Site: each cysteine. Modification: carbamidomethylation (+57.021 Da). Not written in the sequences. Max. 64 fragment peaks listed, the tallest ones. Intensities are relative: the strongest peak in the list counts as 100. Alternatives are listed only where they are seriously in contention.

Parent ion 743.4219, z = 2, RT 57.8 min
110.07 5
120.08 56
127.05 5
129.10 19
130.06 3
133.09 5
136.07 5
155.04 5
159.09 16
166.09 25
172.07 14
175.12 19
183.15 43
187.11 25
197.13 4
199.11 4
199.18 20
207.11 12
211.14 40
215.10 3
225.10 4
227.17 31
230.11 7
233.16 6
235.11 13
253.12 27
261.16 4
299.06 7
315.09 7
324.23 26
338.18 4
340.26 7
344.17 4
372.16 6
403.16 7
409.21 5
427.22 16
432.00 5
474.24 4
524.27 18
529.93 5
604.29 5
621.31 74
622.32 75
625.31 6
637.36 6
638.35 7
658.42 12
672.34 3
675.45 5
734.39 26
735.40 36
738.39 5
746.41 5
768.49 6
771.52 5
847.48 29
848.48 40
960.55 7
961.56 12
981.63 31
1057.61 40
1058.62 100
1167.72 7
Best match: (ac)-VSSLPLLLPYWR - 0.99
Mods: acetylation on the N-terminus
Error: -6.7 ppm
Protein: Isoamyl acetate-hydrolyzing esterase 1 homolog (IAH1, Q2TAA2)
Protein positions: 220-231
Protein's organism: Homo sapiens
Measured neutral mass: 1484.829 Da
Order taken from the database: V1-L4, Y10-W11
Assigned peaks:
| m/z | ion |
|---|---|
| 175.12 | y(1) |
| 524.27 | y(3) |
| 621.31 | y(4) |
| 734.39 | y(5) |
| 847.48 | y(6) |
| 960.55 | y(7) |
| 1057.61 | y(8) |
| 344.17 | y(2)-NH3 |
| 604.29 | y(4)-NH3 |
| 324.23 | internal-LPL |
| 340.26 | internal-LLL |
| 136.07 | immonium Y |
| 159.09 | immonium W |

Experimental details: Source organism: Homo sapiens. Digestion: trypsin. Dissociation method: HCD.